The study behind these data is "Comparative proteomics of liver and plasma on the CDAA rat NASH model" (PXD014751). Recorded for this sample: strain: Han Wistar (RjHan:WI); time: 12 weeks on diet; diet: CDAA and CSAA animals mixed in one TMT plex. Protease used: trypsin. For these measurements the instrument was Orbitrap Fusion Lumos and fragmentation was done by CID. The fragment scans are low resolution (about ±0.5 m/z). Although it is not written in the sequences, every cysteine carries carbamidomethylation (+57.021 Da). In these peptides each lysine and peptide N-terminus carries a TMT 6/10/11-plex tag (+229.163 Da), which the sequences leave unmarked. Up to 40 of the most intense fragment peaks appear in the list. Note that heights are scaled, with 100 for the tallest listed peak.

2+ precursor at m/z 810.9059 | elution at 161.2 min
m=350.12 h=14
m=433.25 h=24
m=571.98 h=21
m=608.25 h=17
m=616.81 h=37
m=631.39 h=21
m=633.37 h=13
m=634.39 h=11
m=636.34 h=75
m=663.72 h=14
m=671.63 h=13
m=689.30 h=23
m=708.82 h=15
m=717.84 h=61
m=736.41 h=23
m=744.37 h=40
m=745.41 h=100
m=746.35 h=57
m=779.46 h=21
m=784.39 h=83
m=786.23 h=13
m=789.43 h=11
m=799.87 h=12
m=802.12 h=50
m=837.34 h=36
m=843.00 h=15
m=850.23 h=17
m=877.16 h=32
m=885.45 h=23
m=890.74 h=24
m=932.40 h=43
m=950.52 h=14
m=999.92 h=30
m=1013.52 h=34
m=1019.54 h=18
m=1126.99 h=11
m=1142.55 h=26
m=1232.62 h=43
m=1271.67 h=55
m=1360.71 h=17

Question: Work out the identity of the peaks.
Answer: 689.30 [y6]; 631.39 [b4]; 744.37 [b5 +L]; 932.40 [b7 +GM]; 1019.54 [b8 +S]; 1232.62 [b10 +NV]; 1360.71 [b11 +Q]; 784.39 [b6-NH3]; 802.12 [precursor-H2O(2+)]

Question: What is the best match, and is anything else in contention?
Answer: GSQELGMSNVQEL
Estimated confidence: 99%
Close rivals: none

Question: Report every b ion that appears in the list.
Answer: b4, b5, b7, b8, b10 and b11.

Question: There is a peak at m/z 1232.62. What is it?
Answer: Ion b10 is the peak at m/z 1232.62: the first 10 residues (GSQELGMSNV), charge 1+.

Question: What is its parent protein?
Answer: Brefeldin A-inhibited guanine nucleotide-exchange protein 1 (Arfgef1, D4A631), residues 591 to 603.

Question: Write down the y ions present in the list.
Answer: y6.